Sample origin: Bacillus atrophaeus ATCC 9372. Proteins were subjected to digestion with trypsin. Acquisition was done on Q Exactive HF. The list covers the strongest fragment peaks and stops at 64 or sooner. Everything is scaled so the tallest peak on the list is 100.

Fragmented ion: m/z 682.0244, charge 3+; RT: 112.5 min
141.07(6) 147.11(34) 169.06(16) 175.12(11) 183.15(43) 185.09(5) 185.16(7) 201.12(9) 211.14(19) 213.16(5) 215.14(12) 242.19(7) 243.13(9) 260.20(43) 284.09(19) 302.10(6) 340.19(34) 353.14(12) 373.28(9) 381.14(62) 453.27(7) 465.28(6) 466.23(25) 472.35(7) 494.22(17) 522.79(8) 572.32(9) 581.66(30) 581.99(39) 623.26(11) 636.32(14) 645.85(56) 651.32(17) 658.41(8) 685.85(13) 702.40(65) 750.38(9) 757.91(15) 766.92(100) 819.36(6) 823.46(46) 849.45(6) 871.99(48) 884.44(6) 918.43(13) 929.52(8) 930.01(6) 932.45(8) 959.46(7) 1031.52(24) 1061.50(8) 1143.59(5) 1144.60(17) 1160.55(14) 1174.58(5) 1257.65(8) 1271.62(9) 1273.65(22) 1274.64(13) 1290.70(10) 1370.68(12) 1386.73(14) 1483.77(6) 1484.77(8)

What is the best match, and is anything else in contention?
#1 EGDPLEIFVDRDGEVILK - 99%

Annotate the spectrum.
y1 147.11, b2-H2O 169.06, int. PL-CO 183.15, int. VI-CO 185.16, int. PL 211.14, int. VI 213.16, int. LE-CO 215.14, y2-H2O 242.19, int. LE 243.13, y2 260.20, b3-H2O 284.09, b3 302.10, int. PLE 340.19, y3 373.28, b4-H2O 381.14, int. PLEI 453.27, y8²⁺ 465.28, y4 472.35, b5-H2O 494.22, y9²⁺ 522.79, y10²⁺ 572.32, y15³⁺ 581.66, y15³⁺ isotope 581.99, b6-H2O 623.26, b11²⁺ 636.32, y11²⁺ 645.85, y6 658.41, y12²⁺ 702.40, y13-H2O²⁺ 757.91, y13²⁺ 766.92, y14²⁺ 823.46, y15²⁺ 871.99, b11 1271.62, y11 1290.70